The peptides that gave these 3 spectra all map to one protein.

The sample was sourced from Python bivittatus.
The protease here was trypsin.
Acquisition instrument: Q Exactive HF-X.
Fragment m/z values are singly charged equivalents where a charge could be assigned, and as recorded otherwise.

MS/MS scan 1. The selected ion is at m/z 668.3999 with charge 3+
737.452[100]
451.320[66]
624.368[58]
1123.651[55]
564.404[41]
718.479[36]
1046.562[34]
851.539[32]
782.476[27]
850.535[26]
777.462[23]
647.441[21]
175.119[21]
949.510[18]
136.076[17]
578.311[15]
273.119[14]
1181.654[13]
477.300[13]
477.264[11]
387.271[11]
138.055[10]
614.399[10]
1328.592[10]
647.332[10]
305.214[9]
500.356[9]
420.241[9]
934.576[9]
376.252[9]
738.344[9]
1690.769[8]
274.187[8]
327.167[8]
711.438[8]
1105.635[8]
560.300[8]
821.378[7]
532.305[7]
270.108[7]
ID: [TMTpro]-ATFIITNGVAM[Oxidation]LK[TMTpro] (0.99)
Annotation: {"273.119": "int. TNG", "305.214": "whole tag", "376.252": "b1", "451.320": "y1", "477.300": "b2", "564.404": "y2", "624.368": "b3", "647.441": "y3-CH4SO", "711.438": "y3", "718.479": "y4-CH4SO", "737.452": "b4", "782.476": "y4", "850.535": "b5"}

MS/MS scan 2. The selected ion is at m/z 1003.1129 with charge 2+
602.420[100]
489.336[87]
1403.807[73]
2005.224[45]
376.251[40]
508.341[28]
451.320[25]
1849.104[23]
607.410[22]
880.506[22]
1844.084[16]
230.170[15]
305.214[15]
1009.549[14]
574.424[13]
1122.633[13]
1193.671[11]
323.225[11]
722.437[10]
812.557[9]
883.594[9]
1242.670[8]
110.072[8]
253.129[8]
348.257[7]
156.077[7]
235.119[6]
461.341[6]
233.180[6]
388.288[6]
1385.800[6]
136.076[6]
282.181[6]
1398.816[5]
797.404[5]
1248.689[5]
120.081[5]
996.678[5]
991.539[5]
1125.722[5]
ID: [TMTpro]-ALIPLALEGTDVGK[TMTpro] (0.99)
Annotation: {"282.181": "int. PLA", "305.214": "whole tag", "348.257": "a1", "376.251": "b1", "451.320": "y1", "461.341": "a2", "489.336": "b2", "508.341": "y2", "574.424": "a3", "602.420": "b3", "607.410": "y3", "722.437": "y4", "812.557": "b5", "880.506": "y6", "883.594": "b6", "991.539": "y7-H2O", "996.678": "b7", "1009.549": "y7", "1122.633": "y8", "1125.722": "b8", "1193.671": "y9", "1385.800": "y11-H2O", "1398.816": "b11", "1403.807": "y11", "2005.224": "prec"}

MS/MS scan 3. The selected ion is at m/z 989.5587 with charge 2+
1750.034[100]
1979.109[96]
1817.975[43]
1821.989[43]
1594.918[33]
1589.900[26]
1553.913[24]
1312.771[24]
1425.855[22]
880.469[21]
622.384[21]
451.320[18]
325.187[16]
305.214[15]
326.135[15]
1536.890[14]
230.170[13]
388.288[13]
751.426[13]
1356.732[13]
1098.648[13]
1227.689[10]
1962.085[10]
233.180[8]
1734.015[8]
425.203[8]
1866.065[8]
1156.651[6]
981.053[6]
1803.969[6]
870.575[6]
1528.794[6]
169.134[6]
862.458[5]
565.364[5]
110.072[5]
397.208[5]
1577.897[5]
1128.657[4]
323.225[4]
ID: [Acetyl]-ADPVQLK[TMTpro]EEGNK[TMTpro] (0.99)
Annotation: {"305.214": "whole tag", "325.187": "int. PVQ", "326.135": "b3", "397.208": "a4", "425.203": "b4", "451.320": "y1", "565.364": "y2", "622.384": "y3", "751.426": "y4", "862.458": "y5-H2O", "870.575": "int. PVQLK[TMTpro]", "880.469": "y5", "981.053": "prec-NH3++", "1098.648": "b7", "1227.689": "b8", "1312.771": "y6", "1356.732": "b9", "1425.855": "y7", "1536.890": "y8-NH3", "1553.913": "y8", "1750.034": "y10"}

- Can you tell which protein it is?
  Protein unc-45 homolog B (UNC45B, A0A9F2WF69).

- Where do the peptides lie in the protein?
  ADPVQLKEEGNK (2-13), ATFIITNGVAMLK (453-465), ALIPLALEGTDVGK (674-687).

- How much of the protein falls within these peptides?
  Residue count: 39 covered of 929 total (4%).